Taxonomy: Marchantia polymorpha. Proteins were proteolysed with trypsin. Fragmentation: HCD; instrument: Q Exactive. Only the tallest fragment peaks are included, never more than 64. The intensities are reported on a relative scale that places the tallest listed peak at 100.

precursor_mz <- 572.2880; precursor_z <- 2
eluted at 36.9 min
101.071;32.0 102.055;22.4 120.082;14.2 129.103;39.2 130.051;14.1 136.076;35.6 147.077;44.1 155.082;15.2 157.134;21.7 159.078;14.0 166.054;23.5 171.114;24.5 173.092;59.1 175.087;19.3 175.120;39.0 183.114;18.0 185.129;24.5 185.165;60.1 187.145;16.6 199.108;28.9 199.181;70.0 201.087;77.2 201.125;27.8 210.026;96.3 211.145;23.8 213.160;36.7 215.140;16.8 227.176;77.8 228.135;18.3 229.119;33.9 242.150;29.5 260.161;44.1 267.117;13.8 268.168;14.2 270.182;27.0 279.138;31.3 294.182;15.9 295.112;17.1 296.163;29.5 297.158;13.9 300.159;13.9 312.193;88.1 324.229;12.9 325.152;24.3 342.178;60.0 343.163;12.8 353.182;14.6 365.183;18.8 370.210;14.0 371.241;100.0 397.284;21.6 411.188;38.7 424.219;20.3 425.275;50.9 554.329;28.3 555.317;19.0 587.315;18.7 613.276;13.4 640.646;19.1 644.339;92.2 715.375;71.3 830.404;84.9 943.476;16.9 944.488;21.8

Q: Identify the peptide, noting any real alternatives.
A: EALDAGTDPVR (prob. 99%)

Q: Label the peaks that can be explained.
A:
* 175.120 = y1
* 371.241 = y3
* 587.315 = y5
* 644.339 = y6
* 715.375 = y7
* 830.404 = y8
* 943.476 = y9
* 201.087 = b2
* 296.163 = b3-H2O
* 411.188 = b4-H2O
* 102.055 = a1
* 173.092 = a2
* 300.159 = internal ALD

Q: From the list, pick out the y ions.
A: y1, y3, y5, y6, y7, y8 and y9.